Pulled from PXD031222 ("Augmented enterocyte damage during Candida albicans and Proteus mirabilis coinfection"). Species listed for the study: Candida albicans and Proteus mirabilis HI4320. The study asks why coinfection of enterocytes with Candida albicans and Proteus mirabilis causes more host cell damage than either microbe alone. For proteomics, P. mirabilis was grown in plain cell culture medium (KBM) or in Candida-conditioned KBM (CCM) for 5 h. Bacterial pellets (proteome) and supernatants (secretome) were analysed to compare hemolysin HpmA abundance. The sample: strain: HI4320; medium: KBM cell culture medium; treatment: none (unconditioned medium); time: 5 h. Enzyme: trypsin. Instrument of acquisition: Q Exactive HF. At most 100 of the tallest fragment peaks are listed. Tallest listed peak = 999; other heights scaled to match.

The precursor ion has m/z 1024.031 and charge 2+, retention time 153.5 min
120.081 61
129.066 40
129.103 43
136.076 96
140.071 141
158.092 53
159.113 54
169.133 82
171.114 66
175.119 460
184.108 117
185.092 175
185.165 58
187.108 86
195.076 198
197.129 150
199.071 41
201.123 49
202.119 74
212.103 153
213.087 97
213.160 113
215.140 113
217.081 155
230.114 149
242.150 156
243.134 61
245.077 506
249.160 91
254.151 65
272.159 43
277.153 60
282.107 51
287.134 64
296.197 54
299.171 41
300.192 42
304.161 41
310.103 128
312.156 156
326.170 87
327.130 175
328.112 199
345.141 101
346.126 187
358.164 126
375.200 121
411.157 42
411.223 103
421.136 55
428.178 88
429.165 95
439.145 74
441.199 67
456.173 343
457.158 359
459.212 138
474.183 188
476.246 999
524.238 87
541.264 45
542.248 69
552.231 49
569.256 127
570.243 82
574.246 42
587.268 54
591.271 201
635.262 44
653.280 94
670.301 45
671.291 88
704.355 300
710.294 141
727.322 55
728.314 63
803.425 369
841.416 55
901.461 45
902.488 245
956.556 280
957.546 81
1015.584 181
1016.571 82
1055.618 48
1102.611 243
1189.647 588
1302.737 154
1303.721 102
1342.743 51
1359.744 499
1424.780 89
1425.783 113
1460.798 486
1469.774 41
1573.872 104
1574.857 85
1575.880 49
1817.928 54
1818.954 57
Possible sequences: {"QTDELTGLSSLVVLDTAER": "99%"}
Modifications: none
Elemental formula: C86H147N23O34
Calculated monoisotopic mass: 2046.0481 Da
Cleavages seen: 17 of 18
From protein: DNA-directed RNA polymerase subunit beta' (rpoC, B4EYU8)
Location: 1049-1067
Assignments:
- 158.092: y1-NH3
- 171.114: internal GL
- 175.119: y1
- 185.165: internal LV-CO
- 197.129: internal LT-H2O
- 199.071: internal TD-H2O
- 201.123: internal LS
- 202.119: a2
- 212.103: b2-H2O
- 213.087: b2-NH3
- 213.160: internal LV
- 215.140: internal LT
- 217.081: internal TD
- 230.114: b2
- 243.134: internal EL
- 245.077: internal DE
- 254.151: internal LTG-H2O
- 272.159: internal LTG
- 287.134: y2-NH3
- 300.192: internal SLV
- 304.161: y2
- 327.130: b3-H2O
- 328.112: b3-NH3
- 345.141: b3
- 346.126: internal TDE
- 375.200: y3
- 456.173: b4-H2O
- 457.158: b4-NH3
- 459.212: y4-NH3
- 474.183: b4
- 476.246: y4
- 569.256: b5-H2O
- 570.243: b5-NH3
- 574.246: y5-NH3
- 587.268: b5
- 591.271: y5
- 670.301: b6-H2O
- 671.291: b6-NH3
- 704.355: y6
- 727.322: b7-H2O
- 728.314: b7-NH3
- 803.425: y7
- 902.488: y8
- 1015.584: y9
- 1102.611: y10
- 1189.647: y11
- 1302.737: y12
- 1342.743: y13-NH3
- 1359.744: y13
- 1460.798: y14
- 1573.872: y15
- 1817.928: y17